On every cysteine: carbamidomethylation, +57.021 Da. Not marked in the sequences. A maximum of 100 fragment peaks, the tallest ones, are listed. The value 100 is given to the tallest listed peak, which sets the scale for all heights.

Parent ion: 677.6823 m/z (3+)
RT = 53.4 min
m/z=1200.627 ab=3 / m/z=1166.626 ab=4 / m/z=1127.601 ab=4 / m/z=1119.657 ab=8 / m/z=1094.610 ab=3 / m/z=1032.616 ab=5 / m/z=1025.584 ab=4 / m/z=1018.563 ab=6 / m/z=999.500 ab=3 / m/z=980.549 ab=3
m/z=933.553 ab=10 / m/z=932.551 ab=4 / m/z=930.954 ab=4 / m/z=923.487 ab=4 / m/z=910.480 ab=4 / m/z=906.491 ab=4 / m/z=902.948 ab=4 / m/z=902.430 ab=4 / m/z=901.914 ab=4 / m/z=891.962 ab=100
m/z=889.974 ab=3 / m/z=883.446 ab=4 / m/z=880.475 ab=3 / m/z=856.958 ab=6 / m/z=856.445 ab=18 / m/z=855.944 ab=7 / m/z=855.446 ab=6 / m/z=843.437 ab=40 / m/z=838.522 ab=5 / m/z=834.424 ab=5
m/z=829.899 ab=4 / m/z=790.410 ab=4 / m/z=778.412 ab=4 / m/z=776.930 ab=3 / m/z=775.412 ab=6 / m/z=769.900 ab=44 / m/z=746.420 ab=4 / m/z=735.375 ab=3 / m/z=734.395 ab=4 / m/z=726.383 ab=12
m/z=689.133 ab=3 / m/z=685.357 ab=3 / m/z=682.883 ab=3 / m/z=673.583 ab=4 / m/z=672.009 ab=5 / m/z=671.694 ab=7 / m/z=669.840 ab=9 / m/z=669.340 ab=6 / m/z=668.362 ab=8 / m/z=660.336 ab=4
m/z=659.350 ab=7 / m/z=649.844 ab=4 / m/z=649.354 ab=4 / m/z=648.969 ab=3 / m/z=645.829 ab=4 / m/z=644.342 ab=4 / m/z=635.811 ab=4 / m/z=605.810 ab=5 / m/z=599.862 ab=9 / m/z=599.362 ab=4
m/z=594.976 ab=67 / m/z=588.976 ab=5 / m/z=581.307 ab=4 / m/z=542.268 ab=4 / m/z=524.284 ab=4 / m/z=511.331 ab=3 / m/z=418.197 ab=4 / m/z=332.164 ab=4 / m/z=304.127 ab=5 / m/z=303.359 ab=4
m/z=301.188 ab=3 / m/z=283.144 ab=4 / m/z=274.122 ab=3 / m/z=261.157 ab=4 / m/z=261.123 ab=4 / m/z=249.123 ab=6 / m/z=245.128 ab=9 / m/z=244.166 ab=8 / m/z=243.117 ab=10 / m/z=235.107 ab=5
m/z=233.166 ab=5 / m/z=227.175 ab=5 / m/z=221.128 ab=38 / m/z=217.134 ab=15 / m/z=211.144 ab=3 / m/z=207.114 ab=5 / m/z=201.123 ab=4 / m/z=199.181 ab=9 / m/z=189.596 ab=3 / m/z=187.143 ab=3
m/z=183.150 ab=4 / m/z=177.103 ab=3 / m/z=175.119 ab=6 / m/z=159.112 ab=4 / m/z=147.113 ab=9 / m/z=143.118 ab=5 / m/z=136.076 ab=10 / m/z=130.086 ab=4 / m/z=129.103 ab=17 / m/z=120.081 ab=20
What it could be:
#1 TFPFSLQYICRAVICR, very high, 99%
Mods: only the fixed ones | Theoretical neutral mass: 2030.0230 Da | Mass error: +1.0 ppm | Intensity explained: 47%
Assignments:
175.119	y1
524.284	y8++
605.810	y9++
669.840	y10++
726.383	y11++
769.900	y12++
843.437	y13++
891.962	y14++
594.976	y14+++
249.123	b2
834.424	y13-H2O++
883.446	y14-NH3++
221.128	a2
672.009	prec-NH3+++
120.081	immonium F
136.076	immonium Y

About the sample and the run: Sample details: run type: standard. The experiment used HCD for fragmentation. Source: synthetic peptides.